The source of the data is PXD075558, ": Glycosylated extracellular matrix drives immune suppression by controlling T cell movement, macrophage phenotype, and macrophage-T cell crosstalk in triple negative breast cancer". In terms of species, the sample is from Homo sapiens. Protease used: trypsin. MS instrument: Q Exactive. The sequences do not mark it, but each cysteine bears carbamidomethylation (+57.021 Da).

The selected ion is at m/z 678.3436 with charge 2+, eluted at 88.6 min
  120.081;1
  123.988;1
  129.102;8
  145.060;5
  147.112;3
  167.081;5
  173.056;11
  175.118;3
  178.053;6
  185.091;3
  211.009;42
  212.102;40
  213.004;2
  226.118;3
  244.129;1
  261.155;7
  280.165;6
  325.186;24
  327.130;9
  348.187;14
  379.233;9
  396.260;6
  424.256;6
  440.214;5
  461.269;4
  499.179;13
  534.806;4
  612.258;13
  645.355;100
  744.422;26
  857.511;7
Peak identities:
147.11,y1+ +K
261.16,y2+ +N
348.19,y3+ +S
461.27,y4+ +I
645.36,y6+ +PS
744.42,y7+ +V
857.51,y8+ +L
534.81,y10++ +PN
173.06,b1+ +[+43.0058]-E
499.18,b4+ +DPN
612.26,b5+ +L
129.10,y1-H2O+
244.13,y2-NH3+
145.06,a1+
167.08,internal-PS-H2O
185.09,internal-PS
212.10,internal-PN
325.19,internal-PNL
327.13,internal-DPN
424.26,internal-PNLV
440.21,internal-DPNL
Best hit: [+43.0058]-EDPNLVPSISNK (confidence 0.90)
Precursor mass error: -0.2 ppm; Share of listed intensity explained: 80%; Bond coverage: 9 of 11; From protein: Cytochrome c oxidase subunit 5B, mitochondrial (COX5B, P10606); Measured neutral mass: 1354.673 Da